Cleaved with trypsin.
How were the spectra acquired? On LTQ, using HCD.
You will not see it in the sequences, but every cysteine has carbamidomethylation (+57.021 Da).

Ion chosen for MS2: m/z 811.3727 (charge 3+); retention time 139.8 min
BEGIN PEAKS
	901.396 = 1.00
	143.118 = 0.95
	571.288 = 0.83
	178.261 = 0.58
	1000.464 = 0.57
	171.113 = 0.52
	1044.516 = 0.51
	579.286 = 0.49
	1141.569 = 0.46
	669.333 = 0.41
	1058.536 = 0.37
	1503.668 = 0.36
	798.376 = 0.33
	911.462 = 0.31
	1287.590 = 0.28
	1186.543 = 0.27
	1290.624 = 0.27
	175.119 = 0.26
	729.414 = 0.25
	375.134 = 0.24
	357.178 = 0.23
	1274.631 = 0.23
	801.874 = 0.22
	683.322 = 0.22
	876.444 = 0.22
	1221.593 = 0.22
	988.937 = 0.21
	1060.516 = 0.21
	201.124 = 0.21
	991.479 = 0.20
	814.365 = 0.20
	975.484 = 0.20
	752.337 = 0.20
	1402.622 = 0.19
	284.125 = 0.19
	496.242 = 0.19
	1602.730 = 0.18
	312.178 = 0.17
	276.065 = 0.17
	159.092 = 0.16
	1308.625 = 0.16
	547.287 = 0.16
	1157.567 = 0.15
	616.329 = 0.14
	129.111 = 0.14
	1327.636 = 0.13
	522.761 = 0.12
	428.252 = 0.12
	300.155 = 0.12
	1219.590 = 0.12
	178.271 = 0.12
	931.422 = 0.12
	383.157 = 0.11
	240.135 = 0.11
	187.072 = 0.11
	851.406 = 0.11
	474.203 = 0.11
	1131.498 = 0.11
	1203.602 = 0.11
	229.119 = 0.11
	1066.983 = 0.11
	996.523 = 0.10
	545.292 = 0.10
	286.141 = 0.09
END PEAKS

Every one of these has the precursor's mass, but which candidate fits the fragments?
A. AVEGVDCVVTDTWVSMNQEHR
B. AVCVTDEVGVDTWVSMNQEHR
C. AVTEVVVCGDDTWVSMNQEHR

Choice A, AVEGVDCVVTDTWVSMNQEHR.

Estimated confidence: 99%
Fragment matches: [(143.118, "a2"), (159.092, "W immonium"), (171.113, "b2"), (175.119, "y1"), (187.072, "EG internal"), (201.124, "VT internal"), (229.119, "VE internal"), (276.065, "DC internal"), (286.141, "VEG internal"), (300.155, "b3"), (312.178, "y2"), (357.178, "b4"), (375.134, "VDC internal"), (474.203, "VDCV internal"), (683.322, "y5"), (752.337, "y12++"), (801.874, "y13++"), (814.365, "y6"), (851.406, "y14++"), (901.396, "y7"), (931.422, "y15++"), (988.937, "y16++"), (1000.464, "y8"), (1066.983, "y18++"), (1131.498, "y19++"), (1186.543, "y9"), (1287.590, "y10"), (1402.622, "y11"), (1503.668, "y12"), (1602.730, "y13")]